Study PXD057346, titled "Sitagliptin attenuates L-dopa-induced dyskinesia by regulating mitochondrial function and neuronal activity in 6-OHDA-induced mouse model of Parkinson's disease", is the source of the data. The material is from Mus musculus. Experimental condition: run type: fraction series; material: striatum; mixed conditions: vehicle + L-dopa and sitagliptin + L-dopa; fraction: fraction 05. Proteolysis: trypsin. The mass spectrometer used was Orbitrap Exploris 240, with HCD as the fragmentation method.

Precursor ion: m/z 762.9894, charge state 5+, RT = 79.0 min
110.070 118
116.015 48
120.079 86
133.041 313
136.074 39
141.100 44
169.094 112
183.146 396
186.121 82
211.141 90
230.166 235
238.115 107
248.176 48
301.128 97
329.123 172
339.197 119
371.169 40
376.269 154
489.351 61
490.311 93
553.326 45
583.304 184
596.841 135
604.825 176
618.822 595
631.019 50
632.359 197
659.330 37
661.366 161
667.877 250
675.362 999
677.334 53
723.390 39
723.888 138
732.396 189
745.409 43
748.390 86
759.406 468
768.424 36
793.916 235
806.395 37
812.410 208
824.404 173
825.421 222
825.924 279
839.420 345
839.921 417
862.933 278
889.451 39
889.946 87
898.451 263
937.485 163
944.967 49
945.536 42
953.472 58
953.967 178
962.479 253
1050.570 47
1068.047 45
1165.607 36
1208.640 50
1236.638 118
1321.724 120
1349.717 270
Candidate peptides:
- (tmt)-LFREEFNALPAC(cam)PIQATC(cam)EAASK(tmt)EENK(tmt) [very high]
Formula: C158[13C]12H271N40[15N]3O51S2
Monoisotopic mass: 3809.9689 Da
Intensity explained: 76%
Bonds covered: 18 of 26
Precursor neutral mass: 3809.911 Da
Order taken from the database: L1-N7, P13-I14
Assignments: 120.079: imm F, 133.041: imm C(cam), 141.100: internal PA-28, 169.094: internal PA, 183.146: internal LP-28, 211.141: internal LP, 230.166: whole tag, 329.123: internal PAC(cam), 339.197: internal PIQ, 371.169: internal C(cam)PI, 376.269: y1, 490.311: y2, 553.326: y5^2+, 583.304: b7^2+, 596.841: y6^2+, 618.822: b8^2+, 632.359: y7^2+, 667.877: y8^2+, 675.362: b9^2+, 723.390: y9-18^2+, 723.888: b10^2+, 732.396: y9^2+, 748.390: y4, 759.406: b11^2+, 812.410: y10^2+, 839.420: b12^2+, 839.921: b12^2+ isotope, 862.933: y11^2+, 889.451: y12-18^2+, 889.946: y12-17^2+, 898.451: y12^2+, 953.472: y13-18^2+, 953.967: y13-17^2+, 962.479: y13^2+, 1165.607: b7, 1208.640: a8, 1236.638: b8, 1321.724: a9, 1349.717: b9